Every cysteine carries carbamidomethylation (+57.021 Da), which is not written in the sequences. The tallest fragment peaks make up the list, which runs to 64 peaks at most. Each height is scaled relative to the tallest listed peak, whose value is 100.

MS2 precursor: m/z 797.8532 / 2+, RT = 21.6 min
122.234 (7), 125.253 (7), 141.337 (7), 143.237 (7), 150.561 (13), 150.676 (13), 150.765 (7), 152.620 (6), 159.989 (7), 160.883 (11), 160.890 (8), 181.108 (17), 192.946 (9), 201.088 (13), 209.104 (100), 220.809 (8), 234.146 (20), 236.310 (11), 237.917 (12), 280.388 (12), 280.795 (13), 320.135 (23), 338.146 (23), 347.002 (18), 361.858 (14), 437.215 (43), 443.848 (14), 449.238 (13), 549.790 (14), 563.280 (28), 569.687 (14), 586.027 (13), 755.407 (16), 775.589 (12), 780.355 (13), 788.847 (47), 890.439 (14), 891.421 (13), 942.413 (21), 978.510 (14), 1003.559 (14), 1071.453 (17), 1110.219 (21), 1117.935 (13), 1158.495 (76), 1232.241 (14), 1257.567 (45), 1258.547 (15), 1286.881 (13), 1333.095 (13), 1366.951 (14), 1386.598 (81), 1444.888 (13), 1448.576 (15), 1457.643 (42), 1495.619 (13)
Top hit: HAEVSEYTDNNTSK
Probability: 99%
Mods: none
Elemental formula: C65H99N19O28
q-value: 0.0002
Stretches of unproven order: Y7-D9, N11-T12
Assignments: a2 181.108; internal-AE 201.088; b2 209.104; y2 234.146; b3-H2O 320.135; b3 338.146; b4 437.215; y4 449.238; y5 563.280; precursor-H2O 2+ 788.847; y8 942.413; y9 1071.453; y10 1158.495; y11 1257.567; y12 1386.598; b13 1448.576; y13 1457.643

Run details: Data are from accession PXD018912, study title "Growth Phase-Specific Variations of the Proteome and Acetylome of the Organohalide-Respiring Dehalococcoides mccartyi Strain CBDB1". Material from Dehalococcoides mccartyi CBDB1 was analysed. Conditions of this sample: strain: CBDB1; material: cells; medium: carbonate-buffered synthetic medium with acetate, hydrogen and 1,2,3-trichlorobenzene. Proteolytic enzyme: trypsin.